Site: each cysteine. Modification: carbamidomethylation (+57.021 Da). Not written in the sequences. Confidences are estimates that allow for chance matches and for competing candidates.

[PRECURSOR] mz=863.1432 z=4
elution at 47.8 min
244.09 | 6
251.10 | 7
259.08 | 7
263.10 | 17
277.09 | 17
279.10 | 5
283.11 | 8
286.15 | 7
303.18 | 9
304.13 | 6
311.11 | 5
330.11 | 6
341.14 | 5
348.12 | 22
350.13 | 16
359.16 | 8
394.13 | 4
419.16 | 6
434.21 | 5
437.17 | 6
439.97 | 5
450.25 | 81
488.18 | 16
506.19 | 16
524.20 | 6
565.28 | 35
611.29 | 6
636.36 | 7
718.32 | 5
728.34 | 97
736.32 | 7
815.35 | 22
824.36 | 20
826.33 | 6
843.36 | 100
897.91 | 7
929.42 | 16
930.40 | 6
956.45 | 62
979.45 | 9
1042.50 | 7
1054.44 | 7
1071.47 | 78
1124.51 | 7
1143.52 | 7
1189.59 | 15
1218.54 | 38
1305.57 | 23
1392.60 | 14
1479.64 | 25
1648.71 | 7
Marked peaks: y_6 843.36, y_5 728.34, y_3 450.25, y_8 1071.47, y_7 956.45, y_9 1218.54, y_4 565.28, y_12 1479.64, y_10 1305.57, b_16-H2O^2+ 815.35, int AEM(ox) 348.12, b_16^2+ 824.36, int FD 263.10, int EM(ox) 277.09, b_18^2+ 929.42, b_5 506.19, b_5-H2O 488.18, int SFD 350.13, y_11 1392.60, y_2 303.18, b_4 359.16, int EM(ox)-H2O 259.08, y_2-NH3 286.15, int DY-CO 251.10, y_8-NH3 1054.44, int AEM(ox)-H2O 330.11, y_6-NH3 826.33, int AAEM(ox) 419.16, int SSFD 437.17, int DY 279.10, b_4-H2O 341.14, int DYD 394.13
Peptide: SAAEM(ox)YGSVTEHPSPSPLLSSSFDLDYDFQR
Certainty: confident
Modifications: oxidation on M5
Chemical formula: C151H221N37O54S
Precursor error: +0.9 ppm
Backbone bonds with an ion: 15 of 30
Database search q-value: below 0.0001
Protein's organism: Homo sapiens
Measured neutral mass: 3448.544 Da

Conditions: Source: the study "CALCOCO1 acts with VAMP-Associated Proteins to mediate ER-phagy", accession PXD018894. This one is from Homo sapiens. The peptides result from digestion with trypsin. For these measurements the instrument was Q Exactive and fragmentation was done by HCD.